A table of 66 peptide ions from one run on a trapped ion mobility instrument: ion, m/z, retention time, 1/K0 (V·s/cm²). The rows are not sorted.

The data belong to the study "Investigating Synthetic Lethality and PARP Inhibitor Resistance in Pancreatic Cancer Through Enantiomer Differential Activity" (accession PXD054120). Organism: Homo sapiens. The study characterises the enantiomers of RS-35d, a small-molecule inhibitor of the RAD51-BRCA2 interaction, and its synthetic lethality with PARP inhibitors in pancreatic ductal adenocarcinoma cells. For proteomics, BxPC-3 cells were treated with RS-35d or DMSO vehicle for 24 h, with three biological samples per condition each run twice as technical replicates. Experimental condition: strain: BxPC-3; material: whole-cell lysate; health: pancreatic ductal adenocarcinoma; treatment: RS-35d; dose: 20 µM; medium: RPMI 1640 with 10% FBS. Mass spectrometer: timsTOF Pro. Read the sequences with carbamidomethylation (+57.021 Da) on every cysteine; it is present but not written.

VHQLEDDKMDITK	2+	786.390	19.4	1.036
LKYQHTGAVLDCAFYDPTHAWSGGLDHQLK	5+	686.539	37.6	0.990
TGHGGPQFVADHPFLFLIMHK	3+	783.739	43.4	1.005
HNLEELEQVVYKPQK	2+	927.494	31.4	1.209
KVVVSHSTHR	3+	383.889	4.8	0.721
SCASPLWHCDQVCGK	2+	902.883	24.5	1.053
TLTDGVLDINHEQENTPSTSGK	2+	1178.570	30.9	1.244
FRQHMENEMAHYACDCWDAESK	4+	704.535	29.0	0.931
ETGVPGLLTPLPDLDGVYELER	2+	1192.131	57.4	1.313
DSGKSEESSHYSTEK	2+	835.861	7.3	1.041
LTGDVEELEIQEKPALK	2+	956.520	33.0	1.182
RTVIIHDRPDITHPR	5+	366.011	16.9	0.737
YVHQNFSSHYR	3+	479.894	14.0	0.780
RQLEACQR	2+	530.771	7.4	0.867
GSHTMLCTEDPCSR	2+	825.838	18.9	1.029
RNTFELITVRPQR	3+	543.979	27.2	0.844
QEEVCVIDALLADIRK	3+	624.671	51.8	0.921
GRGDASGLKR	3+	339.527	7.0	0.715
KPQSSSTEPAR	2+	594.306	6.9	0.869
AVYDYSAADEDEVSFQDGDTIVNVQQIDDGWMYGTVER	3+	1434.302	58.7	1.155
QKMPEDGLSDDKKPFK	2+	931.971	18.9	1.131
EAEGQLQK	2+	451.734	8.4	0.789
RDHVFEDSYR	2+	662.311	16.1	0.931
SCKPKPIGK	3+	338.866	6.5	0.702
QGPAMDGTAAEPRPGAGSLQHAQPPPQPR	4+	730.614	23.6	0.981
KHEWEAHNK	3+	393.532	5.7	0.695
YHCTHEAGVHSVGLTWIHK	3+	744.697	22.9	0.990
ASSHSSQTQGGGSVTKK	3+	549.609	5.1	0.832
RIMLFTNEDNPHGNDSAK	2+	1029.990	23.4	1.175
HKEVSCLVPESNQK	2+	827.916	15.9	1.091
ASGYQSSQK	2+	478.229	7.1	0.818
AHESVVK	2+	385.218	6.2	0.767
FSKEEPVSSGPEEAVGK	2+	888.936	20.9	1.101
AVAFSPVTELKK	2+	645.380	28.3	0.985
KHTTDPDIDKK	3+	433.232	6.9	0.698
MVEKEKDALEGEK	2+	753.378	15.0	1.025
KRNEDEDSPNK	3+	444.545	4.7	0.759
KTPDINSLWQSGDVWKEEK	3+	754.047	38.3	1.003
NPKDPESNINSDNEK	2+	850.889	13.8	1.027
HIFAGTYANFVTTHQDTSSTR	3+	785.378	30.1	0.985
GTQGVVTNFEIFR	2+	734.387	42.1	1.050
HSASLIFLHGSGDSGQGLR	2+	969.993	28.4	1.225
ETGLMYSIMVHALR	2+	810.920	45.7	1.131
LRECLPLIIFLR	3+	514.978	50.6	0.791
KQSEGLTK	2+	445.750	6.5	0.797
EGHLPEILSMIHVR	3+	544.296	41.8	0.859
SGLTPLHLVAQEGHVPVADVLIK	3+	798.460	44.1	1.016
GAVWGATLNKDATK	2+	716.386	23.7	1.038
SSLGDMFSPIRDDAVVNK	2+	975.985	40.0	1.176
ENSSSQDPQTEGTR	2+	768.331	7.8	0.979
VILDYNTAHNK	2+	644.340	19.9	0.989
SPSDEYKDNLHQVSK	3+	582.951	17.2	0.828
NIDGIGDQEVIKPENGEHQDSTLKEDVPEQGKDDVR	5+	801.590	28.2	1.035
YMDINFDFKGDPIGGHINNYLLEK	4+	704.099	46.8	1.020
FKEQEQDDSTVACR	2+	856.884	15.4	1.052
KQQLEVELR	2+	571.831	21.2	0.916
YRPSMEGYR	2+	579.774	17.6	0.887
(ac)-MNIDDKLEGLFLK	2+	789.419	53.7	1.107
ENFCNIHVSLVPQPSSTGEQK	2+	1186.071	35.1	1.225
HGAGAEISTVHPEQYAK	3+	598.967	20.1	0.923
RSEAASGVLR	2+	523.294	12.9	0.857
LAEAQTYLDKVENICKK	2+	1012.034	32.5	1.239
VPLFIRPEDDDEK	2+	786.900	30.6	1.061
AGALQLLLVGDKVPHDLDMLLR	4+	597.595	54.2	0.903
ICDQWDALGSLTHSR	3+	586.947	37.0	0.886
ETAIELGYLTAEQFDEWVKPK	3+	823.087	56.0	1.059